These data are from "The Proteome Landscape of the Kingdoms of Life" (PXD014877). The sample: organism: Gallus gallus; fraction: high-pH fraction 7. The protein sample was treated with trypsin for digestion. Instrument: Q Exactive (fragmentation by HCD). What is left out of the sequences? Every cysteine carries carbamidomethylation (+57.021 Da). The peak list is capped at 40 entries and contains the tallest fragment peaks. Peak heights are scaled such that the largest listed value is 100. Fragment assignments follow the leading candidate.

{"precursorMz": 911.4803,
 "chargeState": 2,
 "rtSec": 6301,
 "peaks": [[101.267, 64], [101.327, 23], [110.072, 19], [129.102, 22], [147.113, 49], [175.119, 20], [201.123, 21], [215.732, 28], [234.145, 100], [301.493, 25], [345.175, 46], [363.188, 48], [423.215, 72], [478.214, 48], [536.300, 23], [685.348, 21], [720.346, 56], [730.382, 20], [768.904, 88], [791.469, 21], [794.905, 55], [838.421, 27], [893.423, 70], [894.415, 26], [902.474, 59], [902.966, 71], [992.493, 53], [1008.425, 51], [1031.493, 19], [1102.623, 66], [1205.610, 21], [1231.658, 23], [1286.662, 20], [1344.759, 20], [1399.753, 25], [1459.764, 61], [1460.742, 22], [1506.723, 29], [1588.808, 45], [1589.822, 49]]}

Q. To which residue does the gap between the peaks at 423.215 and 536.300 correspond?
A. They sit 113.085 apart, and that matches leucine or isoleucine (L/I) (residue mass 113.084).

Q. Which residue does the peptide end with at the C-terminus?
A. K, that is, lysine.

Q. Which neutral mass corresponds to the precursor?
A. 1820.946 Da = 2 × (m/z − 1.00728).

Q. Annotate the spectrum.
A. 110.072 (imm(H)), 129.102 (y1-H2O), 147.113 (y1), 234.145 (y2), 345.175 (y3-H2O), 363.188 (y3), 423.215 (b3), 478.214 (y4), 536.300 (b4), 720.346 (y6), 730.382 (b12++), 768.904 (y13++), 791.469 (b6), 794.905 (b13++), 838.421 (b14++), 902.474 (parent-H2O++), 902.966 (parent-NH3++), 1031.493 (y9), 1102.623 (b9), 1231.658 (b10), 1286.662 (y11), 1344.759 (b11), 1399.753 (y12), 1459.764 (b12), 1588.808 (b13), 1589.822 (b13 M+1)

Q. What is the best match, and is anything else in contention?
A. VWHLVRPVDEIDESK - secure